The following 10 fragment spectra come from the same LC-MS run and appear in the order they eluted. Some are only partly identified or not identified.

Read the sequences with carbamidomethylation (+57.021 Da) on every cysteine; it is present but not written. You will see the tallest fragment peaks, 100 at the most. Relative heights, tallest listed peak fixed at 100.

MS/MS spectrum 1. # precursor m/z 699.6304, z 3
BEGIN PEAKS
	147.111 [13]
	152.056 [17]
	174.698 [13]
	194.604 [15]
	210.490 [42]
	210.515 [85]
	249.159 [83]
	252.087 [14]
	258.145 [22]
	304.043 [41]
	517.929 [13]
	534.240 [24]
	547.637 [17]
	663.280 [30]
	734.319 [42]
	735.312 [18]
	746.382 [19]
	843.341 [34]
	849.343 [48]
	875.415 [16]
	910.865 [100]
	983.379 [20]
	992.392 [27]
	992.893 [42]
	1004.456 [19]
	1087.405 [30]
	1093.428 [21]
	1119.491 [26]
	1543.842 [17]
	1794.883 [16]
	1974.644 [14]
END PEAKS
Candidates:
#1 LYSRPEEEDEDAEEEEK - very high
Ion assignments: 147.111 = y1 | 534.240 = y4 | 663.280 = y5 | 734.319 = y6 | 849.343 = y7 | 1093.428 = y9 | 910.865 = y15(2+) | 992.392 = y16(2+) | 746.382 = b6 | 875.415 = b7 | 1004.456 = b8 | 1119.491 = b9 | 258.145 = y2-H2O | 983.379 = y16-H2O(2+) | 249.159 = a2 | 992.893 = y16(2+)+i

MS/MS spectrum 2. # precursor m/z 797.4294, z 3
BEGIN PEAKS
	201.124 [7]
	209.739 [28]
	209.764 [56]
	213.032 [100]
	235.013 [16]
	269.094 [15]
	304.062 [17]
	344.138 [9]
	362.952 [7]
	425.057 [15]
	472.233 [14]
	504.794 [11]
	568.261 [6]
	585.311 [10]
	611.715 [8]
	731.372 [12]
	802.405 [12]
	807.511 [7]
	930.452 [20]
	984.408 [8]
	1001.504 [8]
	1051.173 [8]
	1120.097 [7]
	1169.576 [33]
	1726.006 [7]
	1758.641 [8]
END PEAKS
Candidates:
#1 LQKVPSGGVAAAAAPAAGAADAGAGAAAK - low
Ion assignments: 731.372 = y9 | 802.405 = y10 | 930.452 = y12 | 1001.504 = y13 | 1169.576 = y15 | 585.311 = y15(2+) | 504.794 = b11(2+) | 201.124 = y2-NH3

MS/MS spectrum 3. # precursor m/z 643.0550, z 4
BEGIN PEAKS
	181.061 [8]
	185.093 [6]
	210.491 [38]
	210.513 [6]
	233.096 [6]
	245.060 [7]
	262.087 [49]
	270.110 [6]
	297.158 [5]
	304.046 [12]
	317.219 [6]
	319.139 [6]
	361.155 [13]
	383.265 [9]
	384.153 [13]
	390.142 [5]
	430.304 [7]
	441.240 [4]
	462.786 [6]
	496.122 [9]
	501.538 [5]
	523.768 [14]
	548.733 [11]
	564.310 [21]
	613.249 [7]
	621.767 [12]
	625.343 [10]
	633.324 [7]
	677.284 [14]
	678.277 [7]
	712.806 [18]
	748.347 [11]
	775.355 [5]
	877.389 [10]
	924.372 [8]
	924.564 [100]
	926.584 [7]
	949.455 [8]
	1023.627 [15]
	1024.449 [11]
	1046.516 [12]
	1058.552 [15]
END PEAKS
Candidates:
#1 SVEMHHEVM(ox)EQAVPGDNVGFNVK - moderate
#2 SVEM(ox)HHEVMEQAVPGDNVGFNVK - very low
Ion assignments, taking the likeliest candidate: 564.310 = y5 | 949.455 = y9 | 1046.516 = y10 | 523.768 = y10(2+) | 361.155 = b6(2+) | 548.733 = b9(2+) | 613.249 = b10(2+) | 677.284 = b11(2+) | 712.806 = b12(2+) | 775.355 = b21(3+) | 270.110 = internal-PGD | 319.139 = internal-GFN | 384.153 = internal-PGDN

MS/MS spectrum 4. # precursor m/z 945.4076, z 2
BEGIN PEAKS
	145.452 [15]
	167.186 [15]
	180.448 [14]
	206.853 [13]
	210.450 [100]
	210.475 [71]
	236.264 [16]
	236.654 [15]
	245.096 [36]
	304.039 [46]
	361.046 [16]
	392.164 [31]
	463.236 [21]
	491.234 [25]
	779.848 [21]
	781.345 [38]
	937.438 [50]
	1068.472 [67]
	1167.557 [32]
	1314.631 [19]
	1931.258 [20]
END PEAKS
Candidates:
#1 DDTPM(ox)FVMGVNNDQYK - high
Ion assignments: 781.345 = y6 | 937.438 = y8 | 1068.472 = y9 | 1167.557 = y10 | 1314.631 = y11 | 779.848 = y13(2+) | 392.164 = internal-PM(ox)F | 491.234 = internal-PM(ox)FV

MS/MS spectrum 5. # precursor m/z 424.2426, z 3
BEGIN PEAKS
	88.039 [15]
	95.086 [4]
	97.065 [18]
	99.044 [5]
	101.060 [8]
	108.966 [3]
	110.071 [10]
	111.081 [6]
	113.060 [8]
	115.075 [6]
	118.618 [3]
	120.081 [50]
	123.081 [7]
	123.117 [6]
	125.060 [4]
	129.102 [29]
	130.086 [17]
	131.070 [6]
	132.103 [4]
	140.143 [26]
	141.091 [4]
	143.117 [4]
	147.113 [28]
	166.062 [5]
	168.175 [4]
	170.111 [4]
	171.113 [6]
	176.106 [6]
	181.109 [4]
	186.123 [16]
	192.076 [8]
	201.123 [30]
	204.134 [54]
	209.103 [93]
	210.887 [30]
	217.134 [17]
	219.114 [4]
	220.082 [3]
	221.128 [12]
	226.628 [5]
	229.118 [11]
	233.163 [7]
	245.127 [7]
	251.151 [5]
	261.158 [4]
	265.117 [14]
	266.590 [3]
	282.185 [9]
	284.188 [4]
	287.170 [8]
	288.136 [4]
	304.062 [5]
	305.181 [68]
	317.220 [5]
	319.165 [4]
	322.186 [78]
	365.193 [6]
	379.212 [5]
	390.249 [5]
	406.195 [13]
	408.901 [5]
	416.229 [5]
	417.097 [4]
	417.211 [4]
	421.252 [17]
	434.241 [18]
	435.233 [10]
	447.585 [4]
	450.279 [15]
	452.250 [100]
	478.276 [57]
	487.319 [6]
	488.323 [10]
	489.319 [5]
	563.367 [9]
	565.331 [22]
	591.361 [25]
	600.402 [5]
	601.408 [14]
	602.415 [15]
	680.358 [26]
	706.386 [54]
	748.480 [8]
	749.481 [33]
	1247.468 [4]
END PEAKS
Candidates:
#1 AHIVGLDIFTGK - very high
Ion assignments: 147.113 = y1 | 204.134 = y2 | 305.181 = y3 | 452.250 = y4 | 226.628 = y4(2+) | 565.331 = y5 | 680.358 = y6 | 209.103 = b2 | 322.186 = b3 | 421.252 = b4 | 478.276 = b5 | 591.361 = b6 | 706.386 = b7 | 129.102 = y1-H2O | 130.086 = y1-NH3 | 186.123 = y2-H2O | 287.170 = y3-H2O | 434.241 = y4-H2O | 181.109 = a2 | 450.279 = a5 | 563.367 = a6 | 143.117 = internal-GL-CO | 171.113 = internal-GL | 201.123 = internal-LD-CO | 229.118 = internal-LD | 233.163 = internal-IF-CO | 251.151 = internal-HI | 261.158 = internal-IF | 88.039 = immonium D | 110.071 = immonium H | 120.081 = immonium F

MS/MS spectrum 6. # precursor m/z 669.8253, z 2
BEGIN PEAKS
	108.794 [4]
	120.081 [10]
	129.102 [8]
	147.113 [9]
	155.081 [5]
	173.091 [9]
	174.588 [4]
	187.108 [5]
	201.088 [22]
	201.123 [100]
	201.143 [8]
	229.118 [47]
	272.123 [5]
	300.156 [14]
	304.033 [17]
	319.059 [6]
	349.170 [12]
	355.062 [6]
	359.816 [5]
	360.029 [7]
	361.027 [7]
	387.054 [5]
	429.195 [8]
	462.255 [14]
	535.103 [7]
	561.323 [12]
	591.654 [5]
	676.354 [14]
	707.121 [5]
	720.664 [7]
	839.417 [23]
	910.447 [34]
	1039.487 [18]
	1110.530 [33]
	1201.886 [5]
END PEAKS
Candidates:
#1 DIAEAYDVLSDK - very high
Ion assignments: 147.113 = y1 | 349.170 = y3 | 462.255 = y4 | 561.323 = y5 | 676.354 = y6 | 839.417 = y7 | 910.447 = y8 | 1039.487 = y9 | 1110.530 = y10 | 229.118 = b2 | 300.156 = b3 | 429.195 = b4 | 129.102 = y1-H2O | 201.123 = a2 | 173.091 = internal-AE-CO | 201.088 = internal-AE | 272.123 = internal-AEA

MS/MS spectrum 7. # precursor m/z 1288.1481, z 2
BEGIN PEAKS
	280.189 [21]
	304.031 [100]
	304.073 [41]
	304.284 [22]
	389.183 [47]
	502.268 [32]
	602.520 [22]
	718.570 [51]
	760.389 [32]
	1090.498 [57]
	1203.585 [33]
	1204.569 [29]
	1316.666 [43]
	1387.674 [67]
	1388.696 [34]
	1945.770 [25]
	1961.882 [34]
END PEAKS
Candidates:
#1 LM(ox)QLLEEDTVAILDSQLNEEQK - high
Ion assignments: 760.389 = y6 | 1090.498 = y9 | 1203.585 = y10 | 1316.666 = y11 | 389.183 = b3 | 502.268 = b4

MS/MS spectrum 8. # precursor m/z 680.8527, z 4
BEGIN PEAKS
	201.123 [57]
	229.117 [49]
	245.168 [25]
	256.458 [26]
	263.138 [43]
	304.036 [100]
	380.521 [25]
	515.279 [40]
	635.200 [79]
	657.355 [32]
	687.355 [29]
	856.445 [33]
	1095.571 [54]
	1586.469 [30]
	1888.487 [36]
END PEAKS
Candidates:
#1 DILENPEAFAAVAAAAAPAAGAAAAAEAPK - low
Ion assignments: 515.279 = y5 | 657.355 = y7 | 856.445 = y10 | 1095.571 = y13 | 229.117 = b2 | 201.123 = a2

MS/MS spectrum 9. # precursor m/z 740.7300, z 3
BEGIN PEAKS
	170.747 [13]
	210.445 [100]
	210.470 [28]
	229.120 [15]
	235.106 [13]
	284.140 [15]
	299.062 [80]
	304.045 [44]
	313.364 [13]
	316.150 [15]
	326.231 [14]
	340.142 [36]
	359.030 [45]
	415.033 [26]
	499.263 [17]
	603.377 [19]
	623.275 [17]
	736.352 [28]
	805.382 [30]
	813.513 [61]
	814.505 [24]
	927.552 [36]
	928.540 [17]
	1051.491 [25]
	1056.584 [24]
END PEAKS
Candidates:
#1 AHMPWLSIDLENPLTEILK - high
Ion assignments: 603.377 = y5 | 813.513 = y7 | 927.552 = y8 | 1056.584 = y9 | 340.142 = b3 | 623.275 = b5 | 736.352 = b6 | 1051.491 = b9 | 805.382 = b7-H2O | 316.150 = internal-SID

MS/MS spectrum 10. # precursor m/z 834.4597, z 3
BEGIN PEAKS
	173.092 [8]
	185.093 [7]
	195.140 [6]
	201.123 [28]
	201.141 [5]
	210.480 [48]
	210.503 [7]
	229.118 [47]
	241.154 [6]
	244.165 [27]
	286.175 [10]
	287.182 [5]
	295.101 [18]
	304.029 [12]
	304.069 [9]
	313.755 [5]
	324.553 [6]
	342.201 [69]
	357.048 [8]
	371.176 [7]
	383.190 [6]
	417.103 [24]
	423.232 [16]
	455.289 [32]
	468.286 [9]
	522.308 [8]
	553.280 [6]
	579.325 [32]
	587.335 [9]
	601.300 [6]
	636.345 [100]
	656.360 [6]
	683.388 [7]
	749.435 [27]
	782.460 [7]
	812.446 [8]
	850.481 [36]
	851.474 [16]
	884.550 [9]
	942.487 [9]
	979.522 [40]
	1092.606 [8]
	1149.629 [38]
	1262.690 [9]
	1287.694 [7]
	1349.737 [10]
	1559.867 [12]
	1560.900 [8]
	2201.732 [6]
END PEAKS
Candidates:
#1 DLLLLDVCPLSLGIETLGGVFTR - very high
Ion assignments: 423.232 = y3 | 522.308 = y4 | 579.325 = y5 | 636.345 = y6 | 749.435 = y7 | 850.481 = y8 | 979.522 = y9 | 1092.606 = y10 | 1149.629 = y11 | 1262.690 = y12 | 1349.737 = y13 | 1559.867 = y15 | 229.118 = b2 | 342.201 = b3 | 455.289 = b4 | 683.388 = b6 | 782.460 = b7 | 942.487 = b8 | 201.123 = a2 | 371.176 = internal-CPL

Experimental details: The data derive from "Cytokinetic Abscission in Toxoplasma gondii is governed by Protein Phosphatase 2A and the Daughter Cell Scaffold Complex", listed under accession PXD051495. Source organism: Toxoplasma gondii. The study characterizes a predicted protein phosphatase 2A complex (PP2A-2) and Daughter Cell Scaffold proteins needed for cytokinetic abscission in Toxoplasma gondii tachyzoites. Co-immunoprecipitation of epitope-tagged PP2A-A2 (myc) and PP2A-C2 (Ty) from conditional knockdown strains, with the parental DiCre strain as control, was analysed by mass spectrometry to find interacting partners, in one biological replicate; the soluble input fraction was also analysed. Cleavage enzyme: trypsin. The instrument was Q Exactive HF.